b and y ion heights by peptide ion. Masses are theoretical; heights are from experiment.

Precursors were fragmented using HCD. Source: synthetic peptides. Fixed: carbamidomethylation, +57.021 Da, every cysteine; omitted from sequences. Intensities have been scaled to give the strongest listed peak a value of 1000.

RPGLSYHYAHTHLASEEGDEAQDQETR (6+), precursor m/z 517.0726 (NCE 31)
405.209   1000 = y3
276.167   974 = y2
648.295   939 = y5
607.632   705 = b16+++
535.608   696 = b14+++
707.996   647 = b19+++
533.268   579 = y4
406.214   544 = b7++
474.234   528 = b12+++
511.928   488 = b13+++
564.618   458 = b15+++
175.119   404 = y1
710.847   365 = b12++
776.353   356 = y6
650.647   340 = b17+++
802.908   276 = b14++
669.654   251 = b18+++
847.390   242 = y7
523.264   233 = b9++
767.389   218 = b13++
674.362   203 = b6
487.746   191 = b8++
642.318   185 = b11++
751.010   156 = b20+++
910.945   125 = b16++
591.794   114 = b10++
846.424   107 = b15++
424.199   89 = y7++
811.421   83 = b7
1061.490   78 = b19++
388.680   68 = y6++
324.651   56 = y5++
267.138   53 = y4++
1045.521   51 = b9
349.179   37 = b9+++
271.145   30 = b7+++

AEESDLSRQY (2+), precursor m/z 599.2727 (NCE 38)
201.087   1000 = b2
666.357   954 = y5
868.416   947 = y7
997.458   797 = y8
553.273   765 = y4
781.384   476 = y6
466.241   167 = y3
330.130   86 = b3
310.140   84 = y2
182.081   75 = y1
888.406   61 = b8
1126.501   37 = y9
532.189   23 = b5
333.682   11 = y5++
1016.464   7 = b9

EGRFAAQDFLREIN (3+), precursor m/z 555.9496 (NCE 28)
767.394   1000 = b13++
710.852   870 = b12++
133.061   628 = y1
644.373   549 = y5
906.468   515 = y7
632.315   386 = b6
875.401   324 = b8
791.441   313 = y6
531.289   272 = y4
438.204   163 = b8++
561.278   128 = b5
760.374   123 = b7
646.331   97 = b11++
380.690   83 = b7++
396.224   73 = y6++
1022.469   54 = b9
511.738   53 = b9++
316.661   48 = b6++
246.145   40 = y2
1034.526   35 = y8
517.767   30 = y8++
343.172   21 = b3
768.900   20 = y13++
322.690   18 = y5++
281.143   14 = b5++
490.241   14 = b4
375.187   12 = y3
568.280   11 = b10++
662.338   8 = y11++